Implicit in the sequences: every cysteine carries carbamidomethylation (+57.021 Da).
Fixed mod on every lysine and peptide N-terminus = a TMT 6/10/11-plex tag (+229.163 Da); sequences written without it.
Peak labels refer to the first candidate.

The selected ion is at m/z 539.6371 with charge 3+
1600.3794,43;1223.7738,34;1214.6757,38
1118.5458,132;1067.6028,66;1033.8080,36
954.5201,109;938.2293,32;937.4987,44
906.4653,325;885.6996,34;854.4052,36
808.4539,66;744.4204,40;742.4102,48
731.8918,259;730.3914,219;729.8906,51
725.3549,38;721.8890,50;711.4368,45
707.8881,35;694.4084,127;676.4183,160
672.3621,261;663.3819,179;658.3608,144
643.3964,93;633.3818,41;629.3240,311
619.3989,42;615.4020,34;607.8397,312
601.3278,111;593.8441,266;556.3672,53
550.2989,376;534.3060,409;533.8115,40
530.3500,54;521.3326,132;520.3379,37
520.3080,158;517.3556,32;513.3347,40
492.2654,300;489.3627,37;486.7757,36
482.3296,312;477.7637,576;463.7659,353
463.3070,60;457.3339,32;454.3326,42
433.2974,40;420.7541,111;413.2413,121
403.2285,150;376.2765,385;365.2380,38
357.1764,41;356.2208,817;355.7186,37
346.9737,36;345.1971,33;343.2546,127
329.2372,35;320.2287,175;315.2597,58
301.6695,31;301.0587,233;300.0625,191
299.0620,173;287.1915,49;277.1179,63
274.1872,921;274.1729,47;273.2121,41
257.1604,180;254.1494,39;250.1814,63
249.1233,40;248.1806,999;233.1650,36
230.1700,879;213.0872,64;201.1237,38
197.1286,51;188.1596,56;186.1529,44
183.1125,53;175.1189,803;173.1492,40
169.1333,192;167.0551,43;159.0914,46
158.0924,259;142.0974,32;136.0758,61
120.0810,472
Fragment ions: 175.1189 -> y1 +R, 274.1872 -> y2 +V, 403.2285 -> y3 +E, 550.2989 -> y4 +F, 663.3819 -> y5 +L, 906.4653 -> y7 +NE, 1118.5458 -> y9 +PD, 343.2546 -> b1 +I, 250.1814 -> b2^2 +R, 711.4368 -> b4 +PD, 356.2208 -> b4^2, 413.2413 -> b5^2 +N, 954.5201 -> b6 +E, 477.7637 -> b6^2, 1067.6028 -> b7 +L, 534.3060 -> b7^2, 1214.6757 -> b8 +F, 607.8397 -> b8^2, 672.3621 -> b9^2 +E, 721.8890 -> b10^2 +V, 158.0924 -> y1-NH3, 257.1604 -> y2-NH3, 482.3296 -> b2-NH3, 694.4084 -> b4-NH3, 808.4539 -> b5-NH3, 937.4987 -> b6-NH3, 315.2597 -> a1, 213.0872 -> internal-PD, 249.1233 -> internal-FE-CO, 277.1179 -> internal-FE, 357.1764 -> internal-NEL, 120.0810 -> imm F, 230.1700 -> cleaved tag
Likeliest peptide: IRPDNELFEVR
Probability correct: 99%
Modifications: only the fixed ones
Molecular formula: C69[13C]4H118N19[15N]O21
Theoretical neutral mass: 1615.8885 Da
Protein: Golgin subfamily A member 1 (GOLGA1, Q92805)
Protein's organism: Homo sapiens
Stretches of unproven order: P3-D4

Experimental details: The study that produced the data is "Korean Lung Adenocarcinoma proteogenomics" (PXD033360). Derived from Homo sapiens. Sample details: material: lung tissue; clinical group: never-smoker lung adenocarcinoma without EGFR or ALK alteration; extract: tryptic peptides, high-pH reversed-phase fraction, global proteome; fraction: 13. Protease used: trypsin. The mass spectrometer used was Q Exactive, with HCD as the fragmentation method.